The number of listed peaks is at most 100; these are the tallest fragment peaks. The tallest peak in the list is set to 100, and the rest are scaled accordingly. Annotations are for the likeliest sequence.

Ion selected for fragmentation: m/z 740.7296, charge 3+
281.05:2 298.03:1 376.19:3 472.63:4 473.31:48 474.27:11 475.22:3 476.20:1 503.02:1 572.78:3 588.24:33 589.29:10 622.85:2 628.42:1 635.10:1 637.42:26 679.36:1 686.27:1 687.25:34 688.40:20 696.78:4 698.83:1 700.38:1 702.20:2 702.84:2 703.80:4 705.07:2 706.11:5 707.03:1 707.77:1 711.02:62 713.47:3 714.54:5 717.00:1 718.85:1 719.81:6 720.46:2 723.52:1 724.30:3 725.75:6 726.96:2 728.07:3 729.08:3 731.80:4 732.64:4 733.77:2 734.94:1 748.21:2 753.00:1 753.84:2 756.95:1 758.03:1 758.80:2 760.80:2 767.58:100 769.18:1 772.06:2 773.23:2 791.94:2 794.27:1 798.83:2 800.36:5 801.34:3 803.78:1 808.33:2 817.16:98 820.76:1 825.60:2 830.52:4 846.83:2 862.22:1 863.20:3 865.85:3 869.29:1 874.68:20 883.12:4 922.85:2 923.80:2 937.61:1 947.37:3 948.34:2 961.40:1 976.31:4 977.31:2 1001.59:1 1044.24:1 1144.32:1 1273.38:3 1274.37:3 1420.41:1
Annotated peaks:
* 376.19 = y1
* 473.31 = y2
* 474.27 = y2 M+1
* 572.78 = b9²⁺
* 588.24 = y3
* 589.29 = y3 M+1
* 622.85 = y9²⁺
* 637.42 = b10²⁺
* 687.25 = y4
* 711.02 = b11²⁺
* 748.21 = b5
* 767.58 = b12²⁺
* 800.36 = y5
* 801.34 = y5 M+1
* 817.16 = b13²⁺
* 874.68 = b14²⁺
* 922.85 = b15²⁺
* 947.37 = y6
* 976.31 = b7
* 977.31 = b7 M+1
* 1273.38 = b10
Candidates, best first:
* [TMT6plex]-SGC[Carbamidomethyl]TINNPAEFIVDPK[TMT6plex], 99%
Mods: a TMT 6/10/11-plex tag on the N-terminus, carbamidomethylation on C3 and a TMT 6/10/11-plex tag on K16 | Calculated monoisotopic mass: 2219.1662 Da | Precursor error: +0.3 ppm | Intensity explained: 74% | Backbone bonds with an ion: 9 of 15 | From protein: Filamin-B (Flnb, Q80X90) | Location: 658-673 | Organism: Mus musculus | Order not fixed by the main ion series: S1-I5, P8-A9

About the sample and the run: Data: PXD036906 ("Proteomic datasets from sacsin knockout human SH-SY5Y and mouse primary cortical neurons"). The biological material was derived from Mus musculus. The protease used was trypsin. The experiment used CID for fragmentation. Low-resolution MS/MS; allow 0.5 m/z on fragment masses.